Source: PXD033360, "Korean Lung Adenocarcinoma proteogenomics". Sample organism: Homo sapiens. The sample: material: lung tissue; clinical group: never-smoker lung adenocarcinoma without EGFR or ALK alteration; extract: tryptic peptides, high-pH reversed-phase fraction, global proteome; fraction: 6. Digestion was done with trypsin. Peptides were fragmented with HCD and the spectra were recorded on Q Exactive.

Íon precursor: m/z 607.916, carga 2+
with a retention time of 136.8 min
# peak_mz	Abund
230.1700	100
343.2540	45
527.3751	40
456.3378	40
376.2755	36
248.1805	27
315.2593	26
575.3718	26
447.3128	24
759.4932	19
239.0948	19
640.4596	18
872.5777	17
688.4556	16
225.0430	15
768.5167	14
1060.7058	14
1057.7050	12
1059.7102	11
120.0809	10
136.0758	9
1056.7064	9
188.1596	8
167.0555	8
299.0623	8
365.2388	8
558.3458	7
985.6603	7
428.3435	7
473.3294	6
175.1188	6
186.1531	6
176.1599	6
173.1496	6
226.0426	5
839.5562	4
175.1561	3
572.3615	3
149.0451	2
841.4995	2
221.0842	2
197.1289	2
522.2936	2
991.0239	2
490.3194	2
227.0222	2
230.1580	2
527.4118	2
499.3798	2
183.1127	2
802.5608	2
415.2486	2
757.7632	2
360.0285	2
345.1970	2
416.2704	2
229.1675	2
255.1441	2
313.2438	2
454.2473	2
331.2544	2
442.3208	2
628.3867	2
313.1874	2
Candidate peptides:
- (+229.16)-LLAIQAK(+229.16) | firm, 99%
Mods: a TMT 6/10/11-plex tag on the N-terminus and a TMT 6/10/11-plex tag on K7
Share of listed intensity explained: 64%
Ions assigned: 376.2755: y1 | 447.3128: y2 | 575.3718: y3 | 688.4556: y4 | 759.4932: y5 | 872.5777: y6 | 343.2540: b1 | 456.3378: b2 | 527.3751: b3 | 640.4596: b4 | 768.5167: b5 | 839.5562: b6 | 558.3458: y3-NH3 | 315.2593: a1 | 428.3435: a2 | 499.3798: a3 | 313.1874: internal AIQ | 230.1700: cleaved tag